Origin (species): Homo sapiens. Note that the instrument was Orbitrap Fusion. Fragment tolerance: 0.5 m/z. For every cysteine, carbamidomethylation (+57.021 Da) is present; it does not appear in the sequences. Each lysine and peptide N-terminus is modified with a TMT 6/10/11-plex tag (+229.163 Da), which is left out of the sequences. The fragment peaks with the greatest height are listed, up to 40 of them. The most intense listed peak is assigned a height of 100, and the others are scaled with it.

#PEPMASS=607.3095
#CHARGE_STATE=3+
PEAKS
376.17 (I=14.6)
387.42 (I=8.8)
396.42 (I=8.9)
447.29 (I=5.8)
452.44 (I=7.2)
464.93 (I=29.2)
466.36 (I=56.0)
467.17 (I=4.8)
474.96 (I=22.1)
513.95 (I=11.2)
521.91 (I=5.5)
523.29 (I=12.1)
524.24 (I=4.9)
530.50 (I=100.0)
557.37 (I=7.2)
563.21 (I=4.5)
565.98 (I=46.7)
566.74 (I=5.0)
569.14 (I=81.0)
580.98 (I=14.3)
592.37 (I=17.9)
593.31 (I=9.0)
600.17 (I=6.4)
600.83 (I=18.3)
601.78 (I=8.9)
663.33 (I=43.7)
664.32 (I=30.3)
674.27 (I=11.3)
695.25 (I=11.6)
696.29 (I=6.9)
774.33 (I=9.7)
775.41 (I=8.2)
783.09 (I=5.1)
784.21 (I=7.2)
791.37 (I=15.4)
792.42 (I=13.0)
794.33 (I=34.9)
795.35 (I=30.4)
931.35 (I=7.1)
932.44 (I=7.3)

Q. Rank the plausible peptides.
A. SGSSFVHQAS[+79.9663]FK (prob. 0.99)

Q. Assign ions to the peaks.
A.
m/z 376.17: y(1)
m/z 396.42: y(5)-H3PO4 2+
m/z 464.93: y(6)-H3PO4 2+
m/z 466.36: b(7) 2+
m/z 513.95: y(6) 2+
m/z 523.29: y(2)
m/z 524.24: y(2) iso1
m/z 530.50: b(8) 2+
m/z 563.21: y(7) 2+
m/z 565.98: b(9) 2+
m/z 592.37: y(3)-H3PO4
m/z 593.31: y(3)-H3PO4 iso1
m/z 600.17: b(10)-H3PO4 2+
m/z 663.33: y(4)-H3PO4
m/z 695.25: b(5)
m/z 791.37: y(5)-H3PO4
m/z 794.33: b(6)
m/z 931.35: b(7)

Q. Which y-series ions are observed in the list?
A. y1, y2, y6 and y7.

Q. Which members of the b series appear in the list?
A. b5, b6, b7, b8 and b9.

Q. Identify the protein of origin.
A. E3 SUMO-protein ligase RanBP2 (RANBP2, P49792), residues 1447 to 1458.

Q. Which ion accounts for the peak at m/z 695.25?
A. m/z 695.25 = b(5); the first 5 residues (SGSSF), charge 1+.